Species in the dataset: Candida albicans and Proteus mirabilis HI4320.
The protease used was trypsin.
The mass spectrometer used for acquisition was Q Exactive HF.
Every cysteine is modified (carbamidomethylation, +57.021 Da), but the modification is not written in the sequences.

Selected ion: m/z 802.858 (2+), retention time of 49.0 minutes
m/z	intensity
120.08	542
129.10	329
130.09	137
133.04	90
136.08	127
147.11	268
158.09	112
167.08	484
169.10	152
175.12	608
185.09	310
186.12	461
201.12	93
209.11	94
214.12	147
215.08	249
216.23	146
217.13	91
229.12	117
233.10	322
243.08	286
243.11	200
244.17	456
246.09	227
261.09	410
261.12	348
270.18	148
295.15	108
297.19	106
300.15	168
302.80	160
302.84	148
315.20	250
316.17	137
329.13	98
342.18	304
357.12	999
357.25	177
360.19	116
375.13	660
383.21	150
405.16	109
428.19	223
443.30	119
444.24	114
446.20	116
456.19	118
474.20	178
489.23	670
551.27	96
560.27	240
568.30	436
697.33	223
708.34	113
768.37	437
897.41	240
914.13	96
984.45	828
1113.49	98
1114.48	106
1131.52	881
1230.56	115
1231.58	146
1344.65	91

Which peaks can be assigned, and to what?
175.12 = y1 | 383.21 = y3 | 568.30 = y5 | 697.33 = y6 | 768.37 = y7 | 897.41 = y8 | 984.45 = y9 | 1131.52 = y10 | 1230.56 = y11 | 261.09 = b2 | 375.13 = b3 | 474.20 = b4 | 158.09 = y1-NH3 | 295.15 = y2-NH3 | 551.27 = y5-NH3 | 1113.49 = y10-H2O | 1114.48 = y10-NH3 | 243.08 = b2-H2O | 357.12 = b3-H2O | 456.19 = b4-H2O | 233.10 = a2 | 446.20 = a4 | 186.12 = internal-NV-CO | 214.12 = internal-NV | 246.09 = internal-MN | 120.08 = imm(F)

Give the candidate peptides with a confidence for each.
EMNVFSEAEGQAHR
Confidence: 99%

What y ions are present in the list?
y1, y3, y5, y6, y7, y8, y9, y10 and y11.